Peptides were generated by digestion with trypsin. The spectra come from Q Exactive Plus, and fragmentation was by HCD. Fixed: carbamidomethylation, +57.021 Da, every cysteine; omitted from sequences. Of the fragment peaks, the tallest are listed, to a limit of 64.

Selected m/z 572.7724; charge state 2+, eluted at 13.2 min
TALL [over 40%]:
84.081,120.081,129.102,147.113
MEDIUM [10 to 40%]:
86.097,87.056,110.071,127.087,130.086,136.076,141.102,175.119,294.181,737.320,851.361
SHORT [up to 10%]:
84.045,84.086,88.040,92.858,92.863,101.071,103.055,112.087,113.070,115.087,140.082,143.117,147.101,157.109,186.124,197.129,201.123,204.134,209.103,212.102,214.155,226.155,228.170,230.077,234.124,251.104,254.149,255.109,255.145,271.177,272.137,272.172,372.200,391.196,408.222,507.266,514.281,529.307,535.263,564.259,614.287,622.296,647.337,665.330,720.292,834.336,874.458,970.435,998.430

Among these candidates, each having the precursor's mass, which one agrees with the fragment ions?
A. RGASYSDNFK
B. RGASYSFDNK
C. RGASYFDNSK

A

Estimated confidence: secure, 99%
Identified fragments: y1 147.113, y2 294.181, y3 408.222, b4 372.200, b5 535.263, b6 622.296, b7 737.320, b8 851.361, b9 998.430, y1-18 129.102, y1-17 130.086, y3-17 391.196, y9-18 970.435, b7-17 720.292, b8-17 834.336, a5 507.266, p-17^2+ 564.259, internal-DN 230.077, internal-SY 251.104, K-17 immonium 84.081, N immonium 87.056, D immonium 88.040, R-17 immonium 112.087, F immonium 120.081, Y immonium 136.076